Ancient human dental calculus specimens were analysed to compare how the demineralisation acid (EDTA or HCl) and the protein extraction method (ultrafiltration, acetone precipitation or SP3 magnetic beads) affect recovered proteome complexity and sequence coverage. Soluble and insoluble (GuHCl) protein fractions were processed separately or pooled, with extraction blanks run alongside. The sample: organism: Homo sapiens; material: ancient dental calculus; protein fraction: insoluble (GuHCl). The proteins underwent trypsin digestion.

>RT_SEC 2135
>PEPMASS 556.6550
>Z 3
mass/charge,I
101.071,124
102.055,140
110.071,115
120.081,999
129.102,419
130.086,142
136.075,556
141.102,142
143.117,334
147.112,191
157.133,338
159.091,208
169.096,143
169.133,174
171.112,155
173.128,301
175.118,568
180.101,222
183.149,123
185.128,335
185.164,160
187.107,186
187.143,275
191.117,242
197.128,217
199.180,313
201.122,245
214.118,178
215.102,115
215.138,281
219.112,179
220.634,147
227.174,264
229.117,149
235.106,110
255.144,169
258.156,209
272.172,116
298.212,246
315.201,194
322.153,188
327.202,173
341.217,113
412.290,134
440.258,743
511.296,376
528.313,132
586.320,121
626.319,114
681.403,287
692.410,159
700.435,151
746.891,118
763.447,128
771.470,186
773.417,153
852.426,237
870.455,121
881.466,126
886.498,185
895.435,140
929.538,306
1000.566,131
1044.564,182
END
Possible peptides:
* KPLGTFELTGIAPAPR - 0.99
PTMs: none | Precursor error: +1.5 ppm | Specificity: one end was not made by the enzyme | Order not shown by the fragments: K1-T5, F6-E7, P13-A14
Interpreted peaks: y1 175.118; y2 272.172; y4 440.258; y4++ 220.634; y5 511.296; y7 681.403; y11++ 586.320; b7 773.417; b8 886.498; b10 1044.564; y2-NH3 255.144; imm. E 102.055; imm. F 120.081